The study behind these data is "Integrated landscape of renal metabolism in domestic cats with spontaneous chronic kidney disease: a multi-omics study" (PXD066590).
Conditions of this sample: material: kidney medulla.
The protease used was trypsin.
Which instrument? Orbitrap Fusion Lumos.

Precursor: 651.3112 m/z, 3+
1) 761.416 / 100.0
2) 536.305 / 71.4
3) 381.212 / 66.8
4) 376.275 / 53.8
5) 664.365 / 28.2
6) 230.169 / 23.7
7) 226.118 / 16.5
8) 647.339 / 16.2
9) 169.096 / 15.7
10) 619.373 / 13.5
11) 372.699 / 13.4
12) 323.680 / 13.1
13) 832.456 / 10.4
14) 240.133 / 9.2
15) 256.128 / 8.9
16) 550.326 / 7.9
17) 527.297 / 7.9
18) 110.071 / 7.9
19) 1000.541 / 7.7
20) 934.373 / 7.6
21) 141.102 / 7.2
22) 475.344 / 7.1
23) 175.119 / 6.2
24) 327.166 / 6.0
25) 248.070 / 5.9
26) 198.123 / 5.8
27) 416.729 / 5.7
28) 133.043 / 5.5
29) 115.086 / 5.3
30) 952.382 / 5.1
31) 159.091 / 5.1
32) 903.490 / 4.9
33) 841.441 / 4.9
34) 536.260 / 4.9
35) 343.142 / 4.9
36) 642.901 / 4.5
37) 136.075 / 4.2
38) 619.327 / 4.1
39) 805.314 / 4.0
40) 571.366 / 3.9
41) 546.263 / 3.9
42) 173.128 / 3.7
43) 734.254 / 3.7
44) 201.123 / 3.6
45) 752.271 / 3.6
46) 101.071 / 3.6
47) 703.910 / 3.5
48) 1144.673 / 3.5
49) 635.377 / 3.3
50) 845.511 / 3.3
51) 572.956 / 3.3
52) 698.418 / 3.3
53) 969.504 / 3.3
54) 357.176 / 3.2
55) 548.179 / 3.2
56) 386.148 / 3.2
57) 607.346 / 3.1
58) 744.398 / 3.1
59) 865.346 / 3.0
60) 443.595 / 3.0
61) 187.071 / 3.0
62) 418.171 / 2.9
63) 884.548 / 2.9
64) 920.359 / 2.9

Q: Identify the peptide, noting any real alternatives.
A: LSC[Carbamidomethyl]SSSGWSPAAPQC[Carbamidomethyl]K[TMT6plex] (confidence 0.99)

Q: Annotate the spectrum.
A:
101.07	imm(Q)
133.04	imm(C(cam))
141.10	int. PA-CO
159.09	imm(W)
169.10	int. PA
173.13	a2
198.12	int. PQ-CO
201.12	b2
226.12	int. PQ
230.17	whole tag
240.13	int. PAA
248.07	int. SC[Carbamidomethyl]
256.13	int. SPA
327.17	int. SPAA
343.14	b3-H2O
372.70	y4-NH3^2
376.28	y1
381.21	y4^2
386.15	int. PQC[Carbamidomethyl]
416.73	y5^2
418.17	int. SSGW
536.31	y2
647.34	y3-NH3
664.37	y3
761.42	y4
832.46	y5
865.35	b8
903.49	y6
934.37	b9-H2O
952.38	b9
1000.54	y7